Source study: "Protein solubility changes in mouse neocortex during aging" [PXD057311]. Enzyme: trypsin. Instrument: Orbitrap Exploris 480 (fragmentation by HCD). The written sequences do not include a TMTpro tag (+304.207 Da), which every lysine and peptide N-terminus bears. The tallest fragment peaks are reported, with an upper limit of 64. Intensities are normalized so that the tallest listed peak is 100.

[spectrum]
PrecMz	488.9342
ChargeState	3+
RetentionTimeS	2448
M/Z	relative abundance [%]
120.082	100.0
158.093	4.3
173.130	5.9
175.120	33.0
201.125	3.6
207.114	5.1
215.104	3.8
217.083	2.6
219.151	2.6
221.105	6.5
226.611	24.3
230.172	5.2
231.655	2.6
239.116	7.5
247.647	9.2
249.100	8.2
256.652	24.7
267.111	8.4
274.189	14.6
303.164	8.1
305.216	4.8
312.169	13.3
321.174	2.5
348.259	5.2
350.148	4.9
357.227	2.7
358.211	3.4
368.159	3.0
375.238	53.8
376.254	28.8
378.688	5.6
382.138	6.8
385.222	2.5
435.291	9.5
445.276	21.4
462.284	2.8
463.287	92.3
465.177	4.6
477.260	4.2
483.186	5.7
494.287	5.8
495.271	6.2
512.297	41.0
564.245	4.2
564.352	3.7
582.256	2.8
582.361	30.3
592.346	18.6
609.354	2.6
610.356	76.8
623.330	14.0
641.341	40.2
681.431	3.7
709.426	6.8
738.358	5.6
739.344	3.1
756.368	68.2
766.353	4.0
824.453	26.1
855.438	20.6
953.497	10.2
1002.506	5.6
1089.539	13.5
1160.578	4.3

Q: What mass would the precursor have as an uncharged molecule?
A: From (m/z − 1.00728) × 3 we get 1463.781 Da.

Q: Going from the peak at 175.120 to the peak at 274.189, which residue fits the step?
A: That is a gap of 99.069, so it matches valine (V) (residue mass 99.068).

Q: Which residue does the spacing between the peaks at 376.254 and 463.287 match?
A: Gap 87.033: serine (S), residue mass 87.032.

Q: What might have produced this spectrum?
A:
* ASFVDEHTVR [0.99]

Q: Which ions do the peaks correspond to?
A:
Imm-F 120.082
b2 463.287
b3 610.356
y6 756.368
y3 375.238
y4 512.297
y5 641.341
y1 175.120
a3 582.361
b1 376.254
b5 824.453
y4++ 256.652
b2-H2O 445.276
y7 855.438
b3-H2O 592.346
y2 274.189
y5-H2O 623.330
y9 1089.539
y5-H2O++ 312.169
b6 953.497
a2 435.291
y4-H2O++ 247.647
int EH 267.111
int EH-H2O 249.100
int HT 239.116
b4 709.426
int DEH 382.138
int HT-H2O 221.105
y4-NH3 495.271
int TV-CO 173.130
y4-H2O 494.287
int DEHT 483.186
y6-H2O 738.358
y6++ 378.688
y8 1002.506
a1 348.259
int EHT-H2O 350.148
tag ion 305.216
y1-NH3 158.093
int VD 215.104
a4 681.431
int TV 201.125
y3-NH3 358.211
y6-NH3 739.344
int EHT 368.159
y3-H2O 357.227
y5++ 321.174